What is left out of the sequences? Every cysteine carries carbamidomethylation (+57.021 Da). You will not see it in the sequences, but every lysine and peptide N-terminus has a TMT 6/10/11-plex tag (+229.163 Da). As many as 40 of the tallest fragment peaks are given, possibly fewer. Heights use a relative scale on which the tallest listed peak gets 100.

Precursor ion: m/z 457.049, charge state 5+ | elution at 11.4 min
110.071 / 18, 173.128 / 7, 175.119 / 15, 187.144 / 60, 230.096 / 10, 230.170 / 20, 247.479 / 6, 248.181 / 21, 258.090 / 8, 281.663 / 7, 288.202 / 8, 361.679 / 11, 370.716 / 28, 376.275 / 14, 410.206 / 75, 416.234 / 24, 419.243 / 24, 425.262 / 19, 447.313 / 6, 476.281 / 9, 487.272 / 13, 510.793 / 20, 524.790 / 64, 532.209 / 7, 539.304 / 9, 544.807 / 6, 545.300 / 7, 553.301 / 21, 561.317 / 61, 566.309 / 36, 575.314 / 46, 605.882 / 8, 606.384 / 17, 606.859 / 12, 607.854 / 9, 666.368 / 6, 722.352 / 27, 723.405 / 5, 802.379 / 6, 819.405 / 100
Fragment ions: 175.119 y1+ +R, 288.202 y2+ +I, 425.262 y3+ +H, 281.663 y4++ +H, 722.352 y5+ +C, 361.679 y5++, 819.405 y6+ +P, 410.206 y6++, 416.234 b2+ +GE, 487.272 b3+ +A, 370.716 b5++ +PR, 419.243 b6++ +P, 524.790 b8++ +PN, 575.314 b9++ +T, 545.300 y4-NH3+, 802.379 y6-NH3+, 566.309 b4-H2O+, 723.405 b5-NH3+, 666.368 b11-H2O++, 230.096 internal PC-CO, 258.090 internal PC, 532.209 internal PCHH, 110.071 imm H, 230.170 cleaved tag
Putative peptide: GEAPRPPNTVTIPCHHIR
P(correct): 0.99
Modifications: only the fixed ones; Chemical formula: C96[13C]4H162N31[15N]O27S; Calculated mass: 2280.2112 Da; Matched intensity: 67%; Backbone bonds with an ion: 12 of 17; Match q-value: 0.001; Neutral mass: 2280.209 Da; Specificity: one end was not made by the enzyme

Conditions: Species of origin: Thermochaetoides thermophila. Conditions of this sample: strain: CGMCC 3.17990; material: mycelium; medium: CCM medium; time: 3 days growth; temperature: 30, 50 and 55 °C mixed in one TMT set; fraction: 15. Digestion: trypsin. Mass spectrometer: Q Exactive Plus. Fragmentation method: HCD.